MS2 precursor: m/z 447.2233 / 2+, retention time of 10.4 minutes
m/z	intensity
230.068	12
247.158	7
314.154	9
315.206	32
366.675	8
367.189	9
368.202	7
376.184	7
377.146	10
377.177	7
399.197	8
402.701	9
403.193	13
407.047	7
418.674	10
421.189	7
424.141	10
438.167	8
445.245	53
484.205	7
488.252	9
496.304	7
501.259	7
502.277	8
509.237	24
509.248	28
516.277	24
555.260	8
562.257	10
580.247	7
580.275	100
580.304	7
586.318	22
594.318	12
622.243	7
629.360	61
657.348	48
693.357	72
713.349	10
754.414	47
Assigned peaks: internal ASM[Oxidation]A (377.146); y_8-H2O++ (402.701); y_8-NH3++ (403.193); y_5+ (509.237); y_6-CH4SO+ (516.277); y_6-H2O+ (562.257); y_6+ (580.275); y_7-CH4SO+ (629.360); y_7+ (693.357)
Best candidate: AELASM[Oxidation]AGK
Probability: 90%
Monoisotopic mass: 892.4324 Da
Intensity explained: 43%
Backbone bonds with an ion: 3 of 8
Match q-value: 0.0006
Source protein: N-succinylglutamate 5-semialdehyde dehydrogenase 2 (astD2, Q9A7W2)
Position in protein: 98-106
Organism: Caulobacter vibrioides
Observed mass: 892.432 Da

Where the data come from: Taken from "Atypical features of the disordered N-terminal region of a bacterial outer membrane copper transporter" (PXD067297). Taxonomy: Caulobacter vibrioides NA1000. Sample conditions: strain: NA1000; medium: PYE. Protease used: trypsin. Acquired on timsTOF Pro.